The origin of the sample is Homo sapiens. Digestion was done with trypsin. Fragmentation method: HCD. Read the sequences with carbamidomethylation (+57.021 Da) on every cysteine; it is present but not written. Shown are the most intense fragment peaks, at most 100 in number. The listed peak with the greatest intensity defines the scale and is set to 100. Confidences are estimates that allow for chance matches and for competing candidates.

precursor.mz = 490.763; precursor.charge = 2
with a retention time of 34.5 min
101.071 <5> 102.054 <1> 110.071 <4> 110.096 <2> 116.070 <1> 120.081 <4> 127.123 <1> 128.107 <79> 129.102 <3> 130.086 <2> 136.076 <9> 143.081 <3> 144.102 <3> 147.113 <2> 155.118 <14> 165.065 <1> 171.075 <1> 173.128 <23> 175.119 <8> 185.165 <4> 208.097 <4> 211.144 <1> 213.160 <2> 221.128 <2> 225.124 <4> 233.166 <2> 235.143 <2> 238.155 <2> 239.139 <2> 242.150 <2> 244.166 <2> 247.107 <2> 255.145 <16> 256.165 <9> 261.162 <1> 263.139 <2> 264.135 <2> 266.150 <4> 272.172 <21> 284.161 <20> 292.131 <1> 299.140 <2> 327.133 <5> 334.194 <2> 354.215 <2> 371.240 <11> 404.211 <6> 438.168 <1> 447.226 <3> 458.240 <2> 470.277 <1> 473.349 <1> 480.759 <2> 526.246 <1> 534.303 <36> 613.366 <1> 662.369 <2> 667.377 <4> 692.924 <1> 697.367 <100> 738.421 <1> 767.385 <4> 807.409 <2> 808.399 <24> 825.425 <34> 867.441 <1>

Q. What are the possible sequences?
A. (ac)-LQYYVPR
Reliability: very strong
Close rivals: none in contention

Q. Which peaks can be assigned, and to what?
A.
ion	m/z
imm Q	101.071
a1	128.107
imm Y	136.076
y1	175.119
internal-YV-CO	235.143
y2-NH3	255.145
a2	256.165
internal-YV	263.139
internal-QY-CO	264.135
b2-H2O	266.150
y2	272.172
b2	284.161
internal-QY	292.131
internal-YY-CO	299.140
internal-YY	327.133
y3-NH3	354.215
y3	371.240
b3	447.226
y4	534.303
y5	697.367
y6-NH3	808.399
y6	825.425

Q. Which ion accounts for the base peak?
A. The peak at m/z 697.367 comes from y5, that is, the last 5 residues (YYVPR), charge 1+.

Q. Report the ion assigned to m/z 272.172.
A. The peak at m/z 272.172 is assigned to y2, which represents the last 2 residues (PR), charge 1+.

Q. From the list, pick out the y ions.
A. y1, y2, y3, y4, y5 and y6.